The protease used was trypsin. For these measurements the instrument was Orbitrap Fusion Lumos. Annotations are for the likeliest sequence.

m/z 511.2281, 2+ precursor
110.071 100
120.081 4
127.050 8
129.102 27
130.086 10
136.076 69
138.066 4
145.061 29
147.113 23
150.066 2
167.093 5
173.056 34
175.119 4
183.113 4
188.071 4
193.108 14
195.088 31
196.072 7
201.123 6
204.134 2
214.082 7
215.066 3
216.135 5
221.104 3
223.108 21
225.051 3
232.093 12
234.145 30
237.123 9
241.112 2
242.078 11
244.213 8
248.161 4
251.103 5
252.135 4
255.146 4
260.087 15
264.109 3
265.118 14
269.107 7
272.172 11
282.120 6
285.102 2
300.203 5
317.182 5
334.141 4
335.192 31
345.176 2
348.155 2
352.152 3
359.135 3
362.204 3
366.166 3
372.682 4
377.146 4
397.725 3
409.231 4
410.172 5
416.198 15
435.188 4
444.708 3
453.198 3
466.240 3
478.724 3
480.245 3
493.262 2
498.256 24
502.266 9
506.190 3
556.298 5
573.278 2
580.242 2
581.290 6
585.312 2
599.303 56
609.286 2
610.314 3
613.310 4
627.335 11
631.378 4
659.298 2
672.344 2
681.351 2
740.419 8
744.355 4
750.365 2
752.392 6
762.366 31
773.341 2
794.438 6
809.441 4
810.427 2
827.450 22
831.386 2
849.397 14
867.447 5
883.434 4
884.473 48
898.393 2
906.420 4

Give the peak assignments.
y1 147.113
y2 234.145
y3 335.192
y4 498.256
y5 599.303
y6 762.366
y7 849.397
y8 906.420
b2 173.056
b3 260.087
y1-H2O 129.102
y1-NH3 130.086
y2-H2O 216.135
y3-H2O 317.182
y4-H2O 480.245
y5-H2O 581.290
y6-H2O 744.355
y6-H2O²⁺ 372.682
y7-H2O 831.386
y7-H2O²⁺ 416.198
y8-H2O²⁺ 444.708
b3-H2O 242.078
b5-H2O 506.190
a2 145.061
a3 232.093
internal SY-CO 223.108
internal YT-CO 237.123
internal SY 251.103
internal YT 265.118
internal SYT-H2O 334.141
internal TYT-H2O 348.155
internal SYT 352.152
internal TYT 366.166
internal TYTS 453.198
imm. Y 136.076

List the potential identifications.
#1 DGSYTYTSK: confident